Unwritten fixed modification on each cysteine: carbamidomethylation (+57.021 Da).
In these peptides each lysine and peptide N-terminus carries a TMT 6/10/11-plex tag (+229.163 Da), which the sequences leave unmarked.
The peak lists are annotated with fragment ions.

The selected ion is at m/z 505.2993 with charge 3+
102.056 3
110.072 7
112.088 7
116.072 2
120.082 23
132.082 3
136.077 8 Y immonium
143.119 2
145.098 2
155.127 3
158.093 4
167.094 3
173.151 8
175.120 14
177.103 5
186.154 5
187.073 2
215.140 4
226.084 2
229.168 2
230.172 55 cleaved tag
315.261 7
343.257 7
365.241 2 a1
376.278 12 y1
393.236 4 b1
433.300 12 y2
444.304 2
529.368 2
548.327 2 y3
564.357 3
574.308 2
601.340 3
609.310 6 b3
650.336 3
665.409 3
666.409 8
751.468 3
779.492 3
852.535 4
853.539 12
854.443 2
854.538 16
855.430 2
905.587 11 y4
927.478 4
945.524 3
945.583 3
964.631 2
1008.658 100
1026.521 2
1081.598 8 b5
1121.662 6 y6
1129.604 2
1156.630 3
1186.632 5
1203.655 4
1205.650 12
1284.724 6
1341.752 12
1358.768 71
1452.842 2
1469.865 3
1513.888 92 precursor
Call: YTDKDGK 90%
Modifications: only the fixed ones
Molecular formula: C59[13C]12H115N12[15N]3O20
Calculated mass: 1512.8756 Da
Error: +0.3 ppm
Cleavages seen: 5 of 6
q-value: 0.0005
Organism: Cupriavidus necator
Precursor neutral mass: 1512.876 Da
Residues the ladder does not order: T2-D3

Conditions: Sample species: Cupriavidus necator H16. Experimental condition: strain: H16; material: cells. Proteolytic enzyme: trypsin. Data were collected on Q Exactive. Where isotope peaks gave a fragment's charge, it was converted to its singly charged m/z.